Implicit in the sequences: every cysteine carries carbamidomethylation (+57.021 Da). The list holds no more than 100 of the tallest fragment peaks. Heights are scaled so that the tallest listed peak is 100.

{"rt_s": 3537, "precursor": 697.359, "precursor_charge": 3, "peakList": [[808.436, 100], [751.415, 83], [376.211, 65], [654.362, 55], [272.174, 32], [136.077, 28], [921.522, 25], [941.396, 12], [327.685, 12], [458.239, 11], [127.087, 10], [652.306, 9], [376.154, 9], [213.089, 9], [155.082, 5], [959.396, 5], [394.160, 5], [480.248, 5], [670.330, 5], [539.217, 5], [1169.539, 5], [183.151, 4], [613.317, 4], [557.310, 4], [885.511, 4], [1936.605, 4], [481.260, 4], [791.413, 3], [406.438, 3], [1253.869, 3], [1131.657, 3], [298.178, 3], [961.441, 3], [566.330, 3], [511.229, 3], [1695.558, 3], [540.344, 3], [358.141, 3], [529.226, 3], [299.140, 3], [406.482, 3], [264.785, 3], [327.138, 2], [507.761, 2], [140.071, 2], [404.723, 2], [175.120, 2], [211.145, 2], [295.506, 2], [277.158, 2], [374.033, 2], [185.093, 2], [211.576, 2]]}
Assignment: ETYYLSDSPLLGPPVGEPR
Estimated confidence: 0.99
Modified residues: none | Share of listed intensity explained: 90% | Backbone bonds with an ion: 10 of 18 | Organism: Homo sapiens | Order taken from the database: E1-Y3, Y4-S8, P9-L10, G16-E17
Annotated peaks:
808.436,y8+
751.415,y7+
376.211,y7++
654.362,y6+
272.174,y2+
136.077,imm Y
921.522,y9+
941.396,b8-H2O+
327.685,y6++
458.239,y4+
127.087,int GP-CO
652.306,b5-H2O+
376.154,b3-H2O+
213.089,b2-H2O+
155.082,int GP
959.396,b8+
394.160,b3+
480.248,int PPVGE
539.217,b4-H2O+
1169.539,b10+
183.151,int PL-CO
557.310,y5+
791.413,y8-NH3+
1131.657,y11+
298.178,int SPL
566.330,y11++
299.140,int YY-CO
327.138,int YY
404.723,y8++
175.120,y1+
211.145,int PL
277.158,int YL
185.093,int SP

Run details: Organism: Homo sapiens. Protein cleavage by trypsin. The experiment used HCD for fragmentation.